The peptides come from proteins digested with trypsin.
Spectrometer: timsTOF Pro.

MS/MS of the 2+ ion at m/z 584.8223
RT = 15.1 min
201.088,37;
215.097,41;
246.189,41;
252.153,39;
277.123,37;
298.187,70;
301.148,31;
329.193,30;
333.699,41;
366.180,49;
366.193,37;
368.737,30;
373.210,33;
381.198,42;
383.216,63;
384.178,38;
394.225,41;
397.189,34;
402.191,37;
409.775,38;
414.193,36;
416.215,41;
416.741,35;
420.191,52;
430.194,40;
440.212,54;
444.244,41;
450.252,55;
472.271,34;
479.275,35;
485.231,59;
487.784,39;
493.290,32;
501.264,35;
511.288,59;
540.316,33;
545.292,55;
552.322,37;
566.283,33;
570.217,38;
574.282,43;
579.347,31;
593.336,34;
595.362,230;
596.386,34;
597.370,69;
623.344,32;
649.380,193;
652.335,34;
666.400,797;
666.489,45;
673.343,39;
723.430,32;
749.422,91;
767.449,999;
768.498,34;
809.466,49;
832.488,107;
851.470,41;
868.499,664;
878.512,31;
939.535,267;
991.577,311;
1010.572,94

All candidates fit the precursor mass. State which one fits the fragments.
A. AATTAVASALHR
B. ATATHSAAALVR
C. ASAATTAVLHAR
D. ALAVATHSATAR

Which one? C, ASAATTAVLHAR. Matched b and y ions: 2 for A, 0 for B, 11 for C and 0 for D.

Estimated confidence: 99%
Peak identities: y3 +HAR = 383.216 | y5 +VL = 595.362 | y6 +A = 666.400 | y7 +T = 767.449 | y8 +T = 868.499 | y9 +A = 939.535 | y10 +A = 1010.572 | b4 = 301.148 | b5 +T = 402.191 | b7 +TA = 574.282 | b8 +V = 673.343 | y3-NH3 = 366.193 | y4-NH3 = 479.275 | y6-NH3 = 649.380 | y8-NH3 = 851.470 | b6-H2O = 485.231